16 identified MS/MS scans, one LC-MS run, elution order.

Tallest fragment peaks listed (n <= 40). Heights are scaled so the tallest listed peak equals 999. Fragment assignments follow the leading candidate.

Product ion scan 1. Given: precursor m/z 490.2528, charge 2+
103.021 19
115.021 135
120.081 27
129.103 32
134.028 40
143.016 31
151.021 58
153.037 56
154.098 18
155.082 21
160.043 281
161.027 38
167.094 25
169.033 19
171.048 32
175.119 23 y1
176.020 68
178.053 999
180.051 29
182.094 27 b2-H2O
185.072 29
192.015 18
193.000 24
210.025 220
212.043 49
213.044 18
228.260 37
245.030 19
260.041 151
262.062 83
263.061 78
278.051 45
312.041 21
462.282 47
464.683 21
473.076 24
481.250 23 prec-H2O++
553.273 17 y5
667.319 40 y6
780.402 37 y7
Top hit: QALNSAGYR
Probability: 90%
Calculated mass: 978.4883 Da; Neutral mass: 978.491 Da

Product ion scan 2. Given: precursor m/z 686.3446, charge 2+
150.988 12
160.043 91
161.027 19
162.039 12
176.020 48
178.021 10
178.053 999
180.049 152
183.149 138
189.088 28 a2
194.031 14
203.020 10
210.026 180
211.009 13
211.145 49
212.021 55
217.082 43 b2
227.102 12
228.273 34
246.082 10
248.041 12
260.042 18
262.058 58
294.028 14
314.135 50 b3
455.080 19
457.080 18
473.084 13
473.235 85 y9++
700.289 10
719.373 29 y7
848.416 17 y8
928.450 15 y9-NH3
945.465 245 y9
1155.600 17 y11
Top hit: SEPIPESNTGNVK
Probability: 90%
Calculated mass: 1370.6678 Da; Neutral mass: 1370.675 Da

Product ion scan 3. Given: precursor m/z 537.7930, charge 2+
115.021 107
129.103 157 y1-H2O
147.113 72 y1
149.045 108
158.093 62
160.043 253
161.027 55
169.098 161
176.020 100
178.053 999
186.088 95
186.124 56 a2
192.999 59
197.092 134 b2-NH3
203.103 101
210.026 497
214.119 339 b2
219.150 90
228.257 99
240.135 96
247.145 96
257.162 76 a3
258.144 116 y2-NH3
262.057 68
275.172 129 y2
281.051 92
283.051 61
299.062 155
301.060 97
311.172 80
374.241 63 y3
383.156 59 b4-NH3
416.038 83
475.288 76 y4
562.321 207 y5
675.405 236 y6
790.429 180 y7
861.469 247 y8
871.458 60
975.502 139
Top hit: VNADLSTVQK
Probability: 99%
Calculated mass: 1073.5717 Da; Neutral mass: 1073.571 Da

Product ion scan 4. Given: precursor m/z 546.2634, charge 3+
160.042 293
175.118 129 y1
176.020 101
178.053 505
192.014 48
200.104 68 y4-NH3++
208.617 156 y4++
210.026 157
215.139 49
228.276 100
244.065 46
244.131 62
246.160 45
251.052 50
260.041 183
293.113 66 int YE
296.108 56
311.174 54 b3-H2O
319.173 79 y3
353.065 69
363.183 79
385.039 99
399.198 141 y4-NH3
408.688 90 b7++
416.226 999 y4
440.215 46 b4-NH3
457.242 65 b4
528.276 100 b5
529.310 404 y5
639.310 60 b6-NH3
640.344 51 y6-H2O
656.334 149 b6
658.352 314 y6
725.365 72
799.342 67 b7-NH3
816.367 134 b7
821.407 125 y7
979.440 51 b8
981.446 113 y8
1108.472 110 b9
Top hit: KAEQAQC[Carbamidomethyl]YELPSGR
Probability: 99%
Calculated mass: 1635.7675 Da; Neutral mass: 1635.768 Da

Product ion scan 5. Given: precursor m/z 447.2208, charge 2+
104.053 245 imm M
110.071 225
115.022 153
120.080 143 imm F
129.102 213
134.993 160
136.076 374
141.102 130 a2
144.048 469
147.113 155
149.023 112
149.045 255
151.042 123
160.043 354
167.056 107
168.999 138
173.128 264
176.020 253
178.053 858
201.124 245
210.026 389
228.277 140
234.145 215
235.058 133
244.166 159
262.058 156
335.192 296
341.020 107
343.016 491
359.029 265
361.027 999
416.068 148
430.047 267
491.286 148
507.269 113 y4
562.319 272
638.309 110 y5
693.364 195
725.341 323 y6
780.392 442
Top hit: APSMFANR
Probability: 90%
Calculated mass: 892.4225 Da; Neutral mass: 892.427 Da

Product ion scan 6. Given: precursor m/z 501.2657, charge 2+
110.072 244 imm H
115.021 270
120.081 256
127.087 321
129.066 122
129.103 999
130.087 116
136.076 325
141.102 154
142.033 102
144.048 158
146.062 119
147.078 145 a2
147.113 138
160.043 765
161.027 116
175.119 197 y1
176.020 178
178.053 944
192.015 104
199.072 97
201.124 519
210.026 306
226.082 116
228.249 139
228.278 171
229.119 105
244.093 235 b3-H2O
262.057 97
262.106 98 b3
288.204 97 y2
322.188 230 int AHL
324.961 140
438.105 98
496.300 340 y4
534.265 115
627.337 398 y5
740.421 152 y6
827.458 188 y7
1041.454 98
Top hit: SSSLMAHLR
Probability: 99%
Calculated mass: 1000.5124 Da; Neutral mass: 1000.517 Da

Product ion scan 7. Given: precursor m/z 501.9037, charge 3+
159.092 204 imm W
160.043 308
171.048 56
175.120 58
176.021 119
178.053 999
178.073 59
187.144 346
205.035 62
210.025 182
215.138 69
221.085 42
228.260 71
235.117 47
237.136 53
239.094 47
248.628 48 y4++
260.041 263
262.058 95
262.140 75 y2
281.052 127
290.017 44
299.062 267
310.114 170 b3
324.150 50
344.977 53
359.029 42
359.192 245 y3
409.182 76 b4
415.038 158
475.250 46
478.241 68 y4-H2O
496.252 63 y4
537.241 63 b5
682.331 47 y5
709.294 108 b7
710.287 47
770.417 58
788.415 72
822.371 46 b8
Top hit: DGHVQGDIWHPDK
Probability: 99%
Calculated mass: 1502.6902 Da; Neutral mass: 1502.689 Da

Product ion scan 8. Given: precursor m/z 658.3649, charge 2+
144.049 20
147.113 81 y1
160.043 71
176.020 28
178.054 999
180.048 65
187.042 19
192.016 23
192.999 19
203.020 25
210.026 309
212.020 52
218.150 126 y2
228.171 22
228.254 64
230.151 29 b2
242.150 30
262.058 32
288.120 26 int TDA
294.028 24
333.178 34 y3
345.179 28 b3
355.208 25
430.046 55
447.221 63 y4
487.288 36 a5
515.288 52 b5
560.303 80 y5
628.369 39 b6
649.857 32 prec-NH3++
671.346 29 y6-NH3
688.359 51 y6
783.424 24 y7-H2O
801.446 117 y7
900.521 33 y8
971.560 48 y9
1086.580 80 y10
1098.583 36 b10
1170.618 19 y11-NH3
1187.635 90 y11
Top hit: KTDAVLQLNDAK
Probability: 99%
Calculated mass: 1314.7143 Da; Neutral mass: 1314.715 Da

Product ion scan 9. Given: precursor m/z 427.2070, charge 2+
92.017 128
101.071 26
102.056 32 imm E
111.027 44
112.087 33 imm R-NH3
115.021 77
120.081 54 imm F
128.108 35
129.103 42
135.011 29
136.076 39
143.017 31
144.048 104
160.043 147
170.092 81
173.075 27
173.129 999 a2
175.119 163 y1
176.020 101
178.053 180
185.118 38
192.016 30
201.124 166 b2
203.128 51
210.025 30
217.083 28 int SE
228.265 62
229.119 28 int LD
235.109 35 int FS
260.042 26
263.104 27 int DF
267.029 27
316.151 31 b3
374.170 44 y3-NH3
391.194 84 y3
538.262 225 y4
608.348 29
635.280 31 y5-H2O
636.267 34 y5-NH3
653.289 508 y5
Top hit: SLDFSER
Probability: 95%
Calculated mass: 852.3977 Da; Neutral mass: 852.399 Da

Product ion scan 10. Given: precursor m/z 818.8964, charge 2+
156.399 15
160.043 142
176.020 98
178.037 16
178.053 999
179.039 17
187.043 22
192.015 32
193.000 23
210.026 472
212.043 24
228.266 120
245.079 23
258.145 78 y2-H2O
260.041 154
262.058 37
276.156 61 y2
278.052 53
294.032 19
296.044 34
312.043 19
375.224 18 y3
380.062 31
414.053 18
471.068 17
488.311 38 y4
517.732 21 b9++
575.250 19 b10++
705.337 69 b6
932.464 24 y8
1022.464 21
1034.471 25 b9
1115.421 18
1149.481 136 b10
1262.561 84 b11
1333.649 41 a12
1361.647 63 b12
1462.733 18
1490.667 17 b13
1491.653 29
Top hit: GRFTQDEAEDLVEK
Probability: 90%
Calculated mass: 1635.7740 Da; Neutral mass: 1635.778 Da

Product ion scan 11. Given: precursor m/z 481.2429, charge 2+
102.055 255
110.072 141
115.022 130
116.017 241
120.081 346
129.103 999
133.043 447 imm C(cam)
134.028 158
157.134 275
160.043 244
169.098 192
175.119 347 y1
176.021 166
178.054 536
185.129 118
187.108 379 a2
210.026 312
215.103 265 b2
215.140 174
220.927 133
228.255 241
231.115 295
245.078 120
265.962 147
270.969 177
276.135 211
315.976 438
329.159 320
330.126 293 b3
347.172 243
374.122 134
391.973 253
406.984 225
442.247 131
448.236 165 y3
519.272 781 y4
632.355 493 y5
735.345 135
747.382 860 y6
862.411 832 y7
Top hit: VDDLAC[Carbamidomethyl]LR
Probability: 99%
Calculated mass: 960.4699 Da; Neutral mass: 960.471 Da

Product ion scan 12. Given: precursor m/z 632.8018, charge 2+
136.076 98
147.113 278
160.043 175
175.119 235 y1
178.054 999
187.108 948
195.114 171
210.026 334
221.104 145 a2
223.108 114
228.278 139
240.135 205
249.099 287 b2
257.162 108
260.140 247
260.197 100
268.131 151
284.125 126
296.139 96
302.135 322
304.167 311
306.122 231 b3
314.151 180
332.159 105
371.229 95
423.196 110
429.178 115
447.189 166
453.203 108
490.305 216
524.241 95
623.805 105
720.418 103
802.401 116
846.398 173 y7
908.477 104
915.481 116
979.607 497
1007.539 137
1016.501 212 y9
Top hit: [Gln->pyro-Glu]-QHGLDNDLVDR
Probability: 90%
Calculated mass: 1263.5844 Da; Neutral mass: 1263.589 Da

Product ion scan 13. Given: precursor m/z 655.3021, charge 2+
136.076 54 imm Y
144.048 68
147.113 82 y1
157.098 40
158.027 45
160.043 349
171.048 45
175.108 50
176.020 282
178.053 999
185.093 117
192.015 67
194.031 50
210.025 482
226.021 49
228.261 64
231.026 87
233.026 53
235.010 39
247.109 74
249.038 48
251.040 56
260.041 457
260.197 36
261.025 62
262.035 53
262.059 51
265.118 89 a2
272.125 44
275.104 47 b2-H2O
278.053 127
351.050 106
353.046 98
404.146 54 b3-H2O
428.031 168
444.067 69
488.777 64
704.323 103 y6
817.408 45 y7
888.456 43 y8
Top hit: EYEAISSYGYK
Probability: 90%
Calculated mass: 1308.5874 Da; Neutral mass: 1308.590 Da

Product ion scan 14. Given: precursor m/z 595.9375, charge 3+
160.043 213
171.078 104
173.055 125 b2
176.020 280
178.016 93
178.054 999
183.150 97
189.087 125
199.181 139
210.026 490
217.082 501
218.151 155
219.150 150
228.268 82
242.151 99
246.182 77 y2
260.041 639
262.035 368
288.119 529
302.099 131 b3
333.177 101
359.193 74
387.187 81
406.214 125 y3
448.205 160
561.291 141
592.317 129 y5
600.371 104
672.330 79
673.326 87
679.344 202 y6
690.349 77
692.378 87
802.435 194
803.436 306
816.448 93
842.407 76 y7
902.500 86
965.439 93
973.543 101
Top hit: GDELNQATDYSSVC[Carbamidomethyl]VK
Probability: 90%
Calculated mass: 1784.7887 Da; Neutral mass: 1784.791 Da

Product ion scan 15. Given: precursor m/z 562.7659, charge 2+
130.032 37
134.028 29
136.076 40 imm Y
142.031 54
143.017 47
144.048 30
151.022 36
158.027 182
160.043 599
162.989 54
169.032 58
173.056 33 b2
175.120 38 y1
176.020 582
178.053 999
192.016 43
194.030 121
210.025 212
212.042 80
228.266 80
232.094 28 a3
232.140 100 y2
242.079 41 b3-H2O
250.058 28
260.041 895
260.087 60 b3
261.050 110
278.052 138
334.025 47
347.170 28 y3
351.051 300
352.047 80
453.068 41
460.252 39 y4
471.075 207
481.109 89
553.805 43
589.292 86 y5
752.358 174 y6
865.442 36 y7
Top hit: DGSLYELDGR
Probability: 90%
Calculated mass: 1123.5146 Da; Neutral mass: 1123.517 Da

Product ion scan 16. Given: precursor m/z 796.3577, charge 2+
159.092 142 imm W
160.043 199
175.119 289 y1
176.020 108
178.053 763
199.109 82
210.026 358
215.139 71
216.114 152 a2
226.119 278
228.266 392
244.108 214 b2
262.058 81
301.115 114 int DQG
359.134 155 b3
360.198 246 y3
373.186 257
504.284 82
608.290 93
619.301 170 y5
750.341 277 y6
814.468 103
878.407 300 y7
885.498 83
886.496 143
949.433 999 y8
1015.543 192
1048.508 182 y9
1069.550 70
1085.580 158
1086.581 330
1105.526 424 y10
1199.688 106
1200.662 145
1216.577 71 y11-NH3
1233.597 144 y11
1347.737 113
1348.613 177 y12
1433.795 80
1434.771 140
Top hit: GWDQGVAQMC[Carbamidomethyl]VGQR
Probability: 99%
Calculated mass: 1590.7031 Da; Neutral mass: 1590.701 Da

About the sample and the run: Organism: Temnothorax nylanderi. The protein sample was treated with trypsin for digestion. Recorded with HCD fragmentation (instrument: Q Exactive HF).